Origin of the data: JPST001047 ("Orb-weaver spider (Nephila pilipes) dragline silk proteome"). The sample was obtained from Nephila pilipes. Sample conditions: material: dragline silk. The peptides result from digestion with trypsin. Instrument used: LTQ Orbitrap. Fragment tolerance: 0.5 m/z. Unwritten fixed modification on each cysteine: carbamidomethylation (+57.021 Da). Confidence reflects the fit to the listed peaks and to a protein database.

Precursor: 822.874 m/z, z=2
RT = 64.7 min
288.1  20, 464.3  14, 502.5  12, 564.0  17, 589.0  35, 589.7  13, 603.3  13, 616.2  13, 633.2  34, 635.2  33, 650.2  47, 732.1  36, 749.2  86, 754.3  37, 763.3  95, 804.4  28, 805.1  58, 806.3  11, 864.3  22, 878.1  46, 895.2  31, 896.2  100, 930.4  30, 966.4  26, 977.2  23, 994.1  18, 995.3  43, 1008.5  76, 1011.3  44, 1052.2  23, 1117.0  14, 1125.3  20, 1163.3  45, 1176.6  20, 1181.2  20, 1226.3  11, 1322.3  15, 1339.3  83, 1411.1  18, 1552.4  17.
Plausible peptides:
#1 YSNVGEVDFNTIGET - 99%
Modified residues: none
Molecular formula: C71H105N17O28
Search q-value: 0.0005
From protein: Major ampullate spidroin 3B variant 1 (MaSp3B1, A0A8X6QY90)
Neutral mass: 1643.733 Da
Termini: one end was not made by the enzyme
Marked peaks:
  896.2 y(8)
  749.2 b(7)
  1339.3 b(12)
  650.2 b(6)
  1011.3 b(9)
  995.3 y(9)
  732.1 b(7)-NH3
  633.2 b(6)-NH3
  864.3 b(8)
  1181.2 y(11)
  1125.3 b(10)
  616.2 y(6)-H2O
  1226.3 b(11)